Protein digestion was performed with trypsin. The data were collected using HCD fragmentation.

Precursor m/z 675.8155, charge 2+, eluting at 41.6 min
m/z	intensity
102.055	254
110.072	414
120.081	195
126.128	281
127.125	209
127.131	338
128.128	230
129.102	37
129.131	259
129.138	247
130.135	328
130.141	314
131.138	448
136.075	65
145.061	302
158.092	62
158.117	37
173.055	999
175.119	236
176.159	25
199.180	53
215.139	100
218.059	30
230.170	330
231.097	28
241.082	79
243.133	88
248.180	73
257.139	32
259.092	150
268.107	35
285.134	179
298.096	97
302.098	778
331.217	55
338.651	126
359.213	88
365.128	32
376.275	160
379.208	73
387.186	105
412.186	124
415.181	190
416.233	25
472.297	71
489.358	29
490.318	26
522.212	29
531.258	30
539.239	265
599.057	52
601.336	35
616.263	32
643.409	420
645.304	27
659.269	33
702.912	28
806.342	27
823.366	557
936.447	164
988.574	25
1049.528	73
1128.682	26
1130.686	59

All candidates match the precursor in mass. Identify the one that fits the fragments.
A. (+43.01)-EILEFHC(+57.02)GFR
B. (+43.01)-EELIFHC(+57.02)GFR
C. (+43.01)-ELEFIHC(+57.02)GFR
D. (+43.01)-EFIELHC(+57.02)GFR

Option B: (+43.01)-EELIFHC(+57.02)GFR.

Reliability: 99%
Peak annotations: 102.055 is immonium E | 110.072 is immonium H | 120.081 is immonium F | 145.061 is a(1)+ | 158.092 is y(1)-NH3+ | 173.055 is b(1)+ | 175.119 is y(1)+ | 215.139 is EL-CO internal | 218.059 is C(+57.02)G internal | 243.133 is EL internal | 257.139 is FH-CO internal | 285.134 is FH internal | 298.096 is HC(+57.02) internal | 302.098 is b(2)+ | 338.651 is y(5)++ | 365.128 is C(+57.02)GF internal | 379.208 is y(3)+ | 387.186 is a(3)+ | 412.186 is y(6)++ | 415.181 is b(3)+ | 522.212 is y(4)-NH3+ | 539.239 is y(4)+ | 659.269 is y(5)-NH3+ | 806.342 is y(6)-NH3+ | 823.366 is y(6)+ | 936.447 is y(7)+ | 1049.528 is y(8)+